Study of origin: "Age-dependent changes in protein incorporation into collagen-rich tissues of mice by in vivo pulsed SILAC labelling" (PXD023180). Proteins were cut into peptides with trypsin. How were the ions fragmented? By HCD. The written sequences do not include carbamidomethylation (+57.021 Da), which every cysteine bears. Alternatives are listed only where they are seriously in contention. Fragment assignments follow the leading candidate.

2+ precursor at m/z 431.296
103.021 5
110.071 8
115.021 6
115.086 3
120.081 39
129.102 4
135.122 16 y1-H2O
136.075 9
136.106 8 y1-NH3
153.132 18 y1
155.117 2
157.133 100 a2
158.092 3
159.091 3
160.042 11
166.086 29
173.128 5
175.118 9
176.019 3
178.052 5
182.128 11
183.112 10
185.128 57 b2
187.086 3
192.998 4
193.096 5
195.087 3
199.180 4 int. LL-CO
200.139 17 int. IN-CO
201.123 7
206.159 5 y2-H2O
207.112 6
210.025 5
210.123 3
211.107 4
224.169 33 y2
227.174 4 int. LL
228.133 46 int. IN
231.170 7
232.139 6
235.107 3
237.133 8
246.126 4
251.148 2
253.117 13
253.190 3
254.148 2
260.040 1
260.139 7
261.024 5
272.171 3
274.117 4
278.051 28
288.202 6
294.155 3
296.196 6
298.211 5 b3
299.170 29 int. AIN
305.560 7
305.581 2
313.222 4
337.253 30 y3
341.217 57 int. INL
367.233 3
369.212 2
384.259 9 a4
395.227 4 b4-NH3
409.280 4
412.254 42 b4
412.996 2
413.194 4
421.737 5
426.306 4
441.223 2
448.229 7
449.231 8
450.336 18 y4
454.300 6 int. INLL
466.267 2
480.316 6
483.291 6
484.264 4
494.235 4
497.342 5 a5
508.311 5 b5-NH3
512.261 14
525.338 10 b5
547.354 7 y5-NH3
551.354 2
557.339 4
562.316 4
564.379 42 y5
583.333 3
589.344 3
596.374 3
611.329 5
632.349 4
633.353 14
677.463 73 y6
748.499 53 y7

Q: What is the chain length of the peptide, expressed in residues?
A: 8 residues.

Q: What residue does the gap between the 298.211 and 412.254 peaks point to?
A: Observed difference: 114.043. Matching residue: asparagine (N). Residue mass: 114.043.

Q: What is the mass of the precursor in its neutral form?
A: Using (m/z − 1.00728) × 2, the mass is 860.577 Da.

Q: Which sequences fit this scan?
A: LAINLLAK[+6.0201] (confidence 0.99)

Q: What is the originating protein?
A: Epidermal growth factor receptor kinase substrate 8-like protein 2 (Eps8l2, Q99K30), residues 326 to 333.

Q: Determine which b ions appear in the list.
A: b2, b3, b4 and b5.

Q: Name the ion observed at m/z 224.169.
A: The m/z 224.169 peak is y2, meaning the last 2 residues (AK), charge 1+.